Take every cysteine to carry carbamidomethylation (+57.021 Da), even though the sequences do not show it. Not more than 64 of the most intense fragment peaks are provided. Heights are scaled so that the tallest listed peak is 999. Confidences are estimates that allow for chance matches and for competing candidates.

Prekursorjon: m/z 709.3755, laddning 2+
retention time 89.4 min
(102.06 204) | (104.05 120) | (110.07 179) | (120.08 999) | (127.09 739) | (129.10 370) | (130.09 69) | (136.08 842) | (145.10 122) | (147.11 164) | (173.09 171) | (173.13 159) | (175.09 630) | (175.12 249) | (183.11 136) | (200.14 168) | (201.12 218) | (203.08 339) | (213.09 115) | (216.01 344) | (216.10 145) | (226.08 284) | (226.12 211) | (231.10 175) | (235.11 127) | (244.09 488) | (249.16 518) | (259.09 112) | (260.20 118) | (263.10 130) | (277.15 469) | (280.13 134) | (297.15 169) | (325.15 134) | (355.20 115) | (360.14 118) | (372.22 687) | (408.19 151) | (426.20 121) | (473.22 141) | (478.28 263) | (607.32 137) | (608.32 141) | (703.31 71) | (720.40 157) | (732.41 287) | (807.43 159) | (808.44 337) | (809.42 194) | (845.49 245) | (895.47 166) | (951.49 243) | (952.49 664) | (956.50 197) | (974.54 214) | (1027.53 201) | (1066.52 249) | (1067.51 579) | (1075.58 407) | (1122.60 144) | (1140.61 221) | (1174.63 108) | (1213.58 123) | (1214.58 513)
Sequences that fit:
1) ENVTEITEEILK	99%
Modified residues: none
Theoretical neutral mass: 1416.7348 Da
Explained intensity: 19%
Bonds covered: 7 of 11
Protein's organism: Streptococcus mutans
Peak identities: {"y1": 147.11, "y2": 260.20, "y6": 732.41, "y7": 845.49, "y8": 974.54, "y9": 1075.58, "b2": 244.09, "y1-18": 129.10, "y1-17": 130.09, "b2-18": 226.08, "b3-18": 325.15, "b4-18": 426.20, "a1": 102.06, "a2": 216.10}
Further peaks fit a co-eluting peptide: AMFDGSSIEGFVR, charge 2, m/z 708.34; its peaks: y1 175.12, b2 203.08, y4 478.28, y5 607.32, y6 720.40, y7 807.43, y9 951.49, y10 1066.52, y11 1213.58

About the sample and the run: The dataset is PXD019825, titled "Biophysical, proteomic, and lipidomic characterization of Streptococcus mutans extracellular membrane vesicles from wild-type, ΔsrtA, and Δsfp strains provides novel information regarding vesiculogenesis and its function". The biological source of the sample is Streptococcus mutans serotype C. Digestion enzyme: trypsin. Mass spectrometer: Q Exactive HF.